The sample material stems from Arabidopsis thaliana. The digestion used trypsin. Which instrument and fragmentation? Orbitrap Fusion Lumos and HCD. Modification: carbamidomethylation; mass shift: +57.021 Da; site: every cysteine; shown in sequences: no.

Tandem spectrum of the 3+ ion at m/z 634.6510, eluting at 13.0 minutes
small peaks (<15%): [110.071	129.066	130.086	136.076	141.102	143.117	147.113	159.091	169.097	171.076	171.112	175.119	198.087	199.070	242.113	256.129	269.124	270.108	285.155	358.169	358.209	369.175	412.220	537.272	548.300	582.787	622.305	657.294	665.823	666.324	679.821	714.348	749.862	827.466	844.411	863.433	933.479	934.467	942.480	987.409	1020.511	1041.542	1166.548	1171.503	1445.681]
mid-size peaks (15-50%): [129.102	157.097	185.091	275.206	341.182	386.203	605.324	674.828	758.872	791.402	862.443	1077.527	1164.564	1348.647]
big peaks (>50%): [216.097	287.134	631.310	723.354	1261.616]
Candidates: {"TNAVAPSPSGSAAWGTGDKK": 0.99}
PTMs: none; Calculated monoisotopic mass: 1900.9279 Da; Precursor mass error: +1.7 ppm; Precursor neutral mass: 1900.931 Da; Residues whose order the peaks leave open: T1-N2, T16-D18
Marked peaks: y13^2+ = 631.310 | b2 = 216.097 | b3 = 287.134 | y15^2+ = 723.354 | y13 = 1261.616 | y1-18 = 129.102 | y16^2+ = 758.872 | y6 = 605.324 | y14^2+ = 674.828 | y12 = 1164.564 | y14 = 1348.647 | internal PS = 185.091 | y8 = 862.443 | y7 = 791.402 | y11 = 1077.527 | y2 = 275.206 | internal PS-28 = 157.097 | b4 = 386.203 | internal AV = 171.112 | y9 = 933.479 | b4-17 = 369.175 | y13-18^2+ = 622.305 | internal AP = 169.097 | y1 = 147.113 | internal PSG = 242.113 | y10 = 1020.511 | internal APS = 256.129 | y12^2+ = 582.787 | internal AP-28 = 141.102 | y15-18^2+ = 714.348 | internal AV-28 = 143.117 | b3-18 = 269.124 | y14-18^2+ isotope = 666.324 | a4 = 358.209 | y16-18^2+ = 749.862 | b6-17 = 537.272 | internal NAV = 285.155 | b2-17 = 199.070 | y5 = 548.300 | imm(W) = 159.091 | b2-18 = 198.087 | y14-18^2+ = 665.823 | b3-17 = 270.108 | y1-17 = 130.086